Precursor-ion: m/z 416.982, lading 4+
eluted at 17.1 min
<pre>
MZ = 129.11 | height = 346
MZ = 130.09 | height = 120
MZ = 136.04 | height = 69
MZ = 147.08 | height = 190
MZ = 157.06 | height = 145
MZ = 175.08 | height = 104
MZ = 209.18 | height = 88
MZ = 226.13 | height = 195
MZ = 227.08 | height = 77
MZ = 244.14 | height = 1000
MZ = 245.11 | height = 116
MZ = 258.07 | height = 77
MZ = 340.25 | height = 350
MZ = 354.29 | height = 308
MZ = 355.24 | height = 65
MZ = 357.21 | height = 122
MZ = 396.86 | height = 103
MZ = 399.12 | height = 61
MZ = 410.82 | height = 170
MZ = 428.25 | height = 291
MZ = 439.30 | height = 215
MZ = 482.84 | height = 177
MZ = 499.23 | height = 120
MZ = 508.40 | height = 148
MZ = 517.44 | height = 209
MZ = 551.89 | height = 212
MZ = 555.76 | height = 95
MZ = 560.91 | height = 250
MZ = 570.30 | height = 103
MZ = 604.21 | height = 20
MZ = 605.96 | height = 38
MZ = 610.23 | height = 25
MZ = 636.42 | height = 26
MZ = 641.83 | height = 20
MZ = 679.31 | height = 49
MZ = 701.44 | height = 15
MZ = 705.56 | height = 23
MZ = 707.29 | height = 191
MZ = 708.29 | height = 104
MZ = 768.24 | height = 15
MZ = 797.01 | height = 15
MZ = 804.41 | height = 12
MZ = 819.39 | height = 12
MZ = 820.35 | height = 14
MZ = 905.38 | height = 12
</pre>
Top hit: VGRADAHLGSSSVALPK [near certain]
Mods: none; Monoisotopic mass: 1663.9006 Da; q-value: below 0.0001; Stretches of unproven order: V1-G2, R3-A4, S11-V13
Ions assigned: 129.11 -> a2 or y1-H2O; 147.08 -> y1; 157.06 -> b2; 226.13 -> y2-H2O; 244.14 -> y2; 340.25 -> y3-NH3; 354.29 -> b7(2+); 357.21 -> y3; 410.82 -> b8(2+); 428.25 -> y4; 439.30 -> b9(2+); 482.84 -> b10(2+); 499.23 -> b5; 517.44 -> b11-H2O(2+); 560.91 -> b12-H2O(2+); 570.30 -> b6; 610.23 -> b13-H2O(2+); 641.83 -> y13(2+); 679.31 -> a7; 701.44 -> y7; 707.29 -> b7; 708.29 -> b7 13C; 820.35 -> b8

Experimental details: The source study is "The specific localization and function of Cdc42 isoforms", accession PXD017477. Organism of origin: Homo sapiens. Peptides were generated by digestion with trypsin. The peptide ions were fragmented by HCD; the mass spectrometer was Orbitrap Fusion. The fragment scans are low resolution (about ±0.5 m/z).